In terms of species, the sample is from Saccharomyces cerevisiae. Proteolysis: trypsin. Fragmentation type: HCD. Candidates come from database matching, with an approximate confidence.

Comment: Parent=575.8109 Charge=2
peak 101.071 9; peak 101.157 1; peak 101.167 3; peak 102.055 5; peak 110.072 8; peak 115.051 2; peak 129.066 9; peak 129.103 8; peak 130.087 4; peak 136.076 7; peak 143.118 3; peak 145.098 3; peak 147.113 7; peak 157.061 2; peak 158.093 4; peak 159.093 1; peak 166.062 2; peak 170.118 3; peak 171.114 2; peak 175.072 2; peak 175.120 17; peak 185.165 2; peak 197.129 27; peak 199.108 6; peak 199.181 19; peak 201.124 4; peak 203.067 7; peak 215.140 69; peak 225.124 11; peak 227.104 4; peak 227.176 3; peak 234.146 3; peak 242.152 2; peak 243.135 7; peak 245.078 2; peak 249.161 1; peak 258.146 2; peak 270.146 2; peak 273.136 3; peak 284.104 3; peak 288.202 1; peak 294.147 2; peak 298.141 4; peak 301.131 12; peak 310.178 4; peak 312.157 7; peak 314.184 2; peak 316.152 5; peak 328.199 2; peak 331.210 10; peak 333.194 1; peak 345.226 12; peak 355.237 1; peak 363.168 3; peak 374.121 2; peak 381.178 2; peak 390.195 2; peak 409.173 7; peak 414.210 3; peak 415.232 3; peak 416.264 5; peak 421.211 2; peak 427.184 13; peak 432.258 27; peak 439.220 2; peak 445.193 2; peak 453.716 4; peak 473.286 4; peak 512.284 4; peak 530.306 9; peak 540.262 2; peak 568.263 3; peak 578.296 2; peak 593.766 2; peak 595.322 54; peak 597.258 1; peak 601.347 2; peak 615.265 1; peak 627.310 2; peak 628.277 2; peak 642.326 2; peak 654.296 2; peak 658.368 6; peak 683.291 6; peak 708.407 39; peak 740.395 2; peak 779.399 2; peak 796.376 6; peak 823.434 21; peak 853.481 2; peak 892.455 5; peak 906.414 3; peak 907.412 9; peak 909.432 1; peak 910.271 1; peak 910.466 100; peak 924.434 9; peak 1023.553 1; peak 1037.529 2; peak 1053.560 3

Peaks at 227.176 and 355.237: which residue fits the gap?
That is a gap of 128.061, so it matches glutamine (Q) (residue mass 128.059).

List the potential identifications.
1) LIQLDEEYK, probability 0.90

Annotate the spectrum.
immonium Q at 101.071 | immonium E at 102.055 | y1-H2O at 129.103 | y1-NH3 at 130.087 | immonium Y at 136.076 | y1 at 147.113 | a2 at 199.181 | b2 at 227.176 | y2 at 310.178 | b3 at 355.237 | y3-H2O at 421.211 | y3 at 439.220 | y7-H2O(2+) at 453.716 | y4 at 568.263 | y5 at 683.291 | y6 at 796.376 | y7-NH3 at 907.412 | y7 at 924.434 | y8 at 1037.529